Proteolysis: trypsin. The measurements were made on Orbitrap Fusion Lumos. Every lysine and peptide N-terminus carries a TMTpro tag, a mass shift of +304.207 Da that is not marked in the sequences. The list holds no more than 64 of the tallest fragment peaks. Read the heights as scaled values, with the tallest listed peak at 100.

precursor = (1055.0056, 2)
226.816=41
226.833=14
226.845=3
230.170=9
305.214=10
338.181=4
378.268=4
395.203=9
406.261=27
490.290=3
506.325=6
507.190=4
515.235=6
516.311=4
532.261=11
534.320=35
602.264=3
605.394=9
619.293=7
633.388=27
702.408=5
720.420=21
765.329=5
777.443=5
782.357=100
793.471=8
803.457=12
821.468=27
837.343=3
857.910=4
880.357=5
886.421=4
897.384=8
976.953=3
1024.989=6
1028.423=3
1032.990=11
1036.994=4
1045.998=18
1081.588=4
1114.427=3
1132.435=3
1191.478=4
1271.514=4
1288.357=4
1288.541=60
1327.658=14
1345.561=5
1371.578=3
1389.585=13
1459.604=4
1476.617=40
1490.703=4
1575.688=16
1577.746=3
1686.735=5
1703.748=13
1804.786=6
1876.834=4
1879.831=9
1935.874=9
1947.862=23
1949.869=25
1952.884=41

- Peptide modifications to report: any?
  No, none to report.

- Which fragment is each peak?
  - cleaved tag, 305.214
- y2, 338.181
- a1, 378.268
- y3, 395.203
- b1, 406.261
- a2, 506.325
- internal PYMD, 507.190
- y4-NH3, 515.235
- b2-H2O, 516.311
- y4, 532.261
- b2, 534.320
- y5-NH3, 602.264
- a3, 605.394
- y5, 619.293
- b3, 633.388
- b4-H2O, 702.408
- b4, 720.420
- y6-NH3, 765.329
- y6, 782.357
- a5, 793.471
- b5-H2O, 803.457
- b5, 821.468
- b12 2+, 857.910
- y7-NH3, 880.357
- b13 2+, 886.421
- y7, 897.384
- y8, 1028.423
- precursor-H2O 2+, 1045.998
- b7, 1081.588
- y9, 1191.478
- y10-NH3, 1271.514
- y10, 1288.541
- b9, 1327.658
- y11-H2O, 1371.578
- y11, 1389.585
- y12-NH3, 1459.604
- y12, 1476.617
- b10, 1490.703
- y13, 1575.688
- b11, 1577.746
- y14, 1703.748

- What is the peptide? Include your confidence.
  TQVSTPYMDYSHGYR (prob. 99%)

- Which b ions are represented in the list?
  b1, b2, b3, b4, b5, b7, b9, b10, b11, b12 and b13.

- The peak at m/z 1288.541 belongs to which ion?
  Ion y10 is the peak at m/z 1288.541: the last 10 residues (PYMDYSHGYR), charge 1+.